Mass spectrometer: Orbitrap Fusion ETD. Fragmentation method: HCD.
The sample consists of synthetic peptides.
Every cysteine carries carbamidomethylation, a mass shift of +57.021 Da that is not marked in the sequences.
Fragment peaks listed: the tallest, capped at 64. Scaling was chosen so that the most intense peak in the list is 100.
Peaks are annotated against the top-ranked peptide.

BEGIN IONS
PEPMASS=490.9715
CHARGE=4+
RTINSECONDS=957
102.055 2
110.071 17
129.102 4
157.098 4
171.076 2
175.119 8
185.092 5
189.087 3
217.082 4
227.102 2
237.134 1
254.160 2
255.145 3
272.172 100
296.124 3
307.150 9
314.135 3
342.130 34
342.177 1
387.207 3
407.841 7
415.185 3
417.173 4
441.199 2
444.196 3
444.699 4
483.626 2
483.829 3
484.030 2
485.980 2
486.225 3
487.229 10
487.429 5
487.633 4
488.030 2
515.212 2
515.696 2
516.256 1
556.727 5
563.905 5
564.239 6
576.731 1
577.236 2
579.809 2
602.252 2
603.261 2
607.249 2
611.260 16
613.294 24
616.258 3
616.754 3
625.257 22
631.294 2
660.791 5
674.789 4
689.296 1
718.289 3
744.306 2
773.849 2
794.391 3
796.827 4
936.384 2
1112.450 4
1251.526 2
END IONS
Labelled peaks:
272.172,y2
342.130,internal-PED
613.294,y5
625.257,b11^2+
110.071,imm H
487.229,y12^3+
307.150,y5^2+
175.119,y1
564.239,b15^3+ isotope
185.092,b2
563.905,b15^3+
556.727,b10^2+
157.098,a2
417.173,b11^3+
674.789,b12^2+
1112.450,b10
217.082,internal-SE
189.087,internal-TS
616.754,b11-H2O^2+ isotope
255.145,y2-NH3
616.258,b11-H2O^2+
296.124,b3-H2O
718.289,b7
415.185,b4
314.135,b3
441.199,internal-VPED
254.160,y2-H2O
603.261,b6
227.102,internal-PE
102.055,imm E
171.076,internal-TS-H2O
773.849,y13^2+
237.134,internal-HV
Candidate: PSETSTDEHQHVPEDPR
Conf.: 99%
Mods: none; Formula: C80H121N25O33; Precursor error: +0.5 ppm; Share of listed intensity explained: 76%; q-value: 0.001; Order not shown by the fragments: P1-S2, E8-Q10, P13-D15